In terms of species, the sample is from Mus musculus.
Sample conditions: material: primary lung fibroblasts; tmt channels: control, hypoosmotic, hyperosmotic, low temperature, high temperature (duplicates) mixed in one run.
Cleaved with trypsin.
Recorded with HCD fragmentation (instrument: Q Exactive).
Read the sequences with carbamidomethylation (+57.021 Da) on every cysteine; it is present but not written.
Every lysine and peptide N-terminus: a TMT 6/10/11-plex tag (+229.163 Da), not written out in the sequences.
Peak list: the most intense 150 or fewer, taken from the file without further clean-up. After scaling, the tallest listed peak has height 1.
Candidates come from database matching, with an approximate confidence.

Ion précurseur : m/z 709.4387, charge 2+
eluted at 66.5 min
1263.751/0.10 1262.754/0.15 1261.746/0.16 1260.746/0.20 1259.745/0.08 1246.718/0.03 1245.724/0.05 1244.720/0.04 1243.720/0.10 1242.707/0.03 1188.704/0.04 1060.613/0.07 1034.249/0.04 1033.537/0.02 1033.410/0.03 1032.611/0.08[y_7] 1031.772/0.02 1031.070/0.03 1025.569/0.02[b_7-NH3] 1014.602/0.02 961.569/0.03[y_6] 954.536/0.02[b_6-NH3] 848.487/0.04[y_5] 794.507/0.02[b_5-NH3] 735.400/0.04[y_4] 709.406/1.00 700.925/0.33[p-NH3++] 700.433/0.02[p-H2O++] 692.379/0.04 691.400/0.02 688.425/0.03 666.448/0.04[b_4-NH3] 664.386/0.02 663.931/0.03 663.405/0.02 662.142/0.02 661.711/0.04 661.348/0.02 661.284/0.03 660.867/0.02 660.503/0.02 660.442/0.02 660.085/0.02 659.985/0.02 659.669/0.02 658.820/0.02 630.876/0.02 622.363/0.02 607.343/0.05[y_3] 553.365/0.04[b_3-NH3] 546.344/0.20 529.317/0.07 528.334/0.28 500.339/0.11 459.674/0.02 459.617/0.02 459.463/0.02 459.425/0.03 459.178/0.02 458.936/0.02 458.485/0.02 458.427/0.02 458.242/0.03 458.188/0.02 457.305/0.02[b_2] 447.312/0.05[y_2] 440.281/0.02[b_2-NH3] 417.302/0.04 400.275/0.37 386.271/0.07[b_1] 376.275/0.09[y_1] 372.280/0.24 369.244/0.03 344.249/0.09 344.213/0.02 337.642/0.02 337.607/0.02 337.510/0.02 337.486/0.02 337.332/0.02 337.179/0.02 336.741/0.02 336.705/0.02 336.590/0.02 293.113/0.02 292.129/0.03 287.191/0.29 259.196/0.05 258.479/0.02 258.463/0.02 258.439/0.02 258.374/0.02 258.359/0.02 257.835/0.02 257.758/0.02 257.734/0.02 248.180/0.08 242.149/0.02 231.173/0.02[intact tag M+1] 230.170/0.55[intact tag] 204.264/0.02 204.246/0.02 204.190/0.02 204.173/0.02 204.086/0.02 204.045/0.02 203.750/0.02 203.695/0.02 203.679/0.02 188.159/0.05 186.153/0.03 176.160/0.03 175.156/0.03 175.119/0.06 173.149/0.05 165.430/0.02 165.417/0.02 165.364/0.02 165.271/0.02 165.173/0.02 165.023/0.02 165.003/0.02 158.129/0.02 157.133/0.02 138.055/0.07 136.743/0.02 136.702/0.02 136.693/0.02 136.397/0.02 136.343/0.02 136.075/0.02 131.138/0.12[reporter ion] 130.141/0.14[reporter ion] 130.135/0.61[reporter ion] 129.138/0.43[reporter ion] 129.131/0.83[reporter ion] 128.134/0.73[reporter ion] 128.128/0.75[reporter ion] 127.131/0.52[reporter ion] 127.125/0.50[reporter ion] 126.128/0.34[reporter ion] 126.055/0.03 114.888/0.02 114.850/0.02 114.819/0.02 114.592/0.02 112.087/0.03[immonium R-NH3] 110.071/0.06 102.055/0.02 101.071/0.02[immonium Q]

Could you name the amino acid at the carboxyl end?
K (lysine).

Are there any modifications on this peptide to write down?
No.

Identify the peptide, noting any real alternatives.
RALIQCAK
Assignment confidence: 99%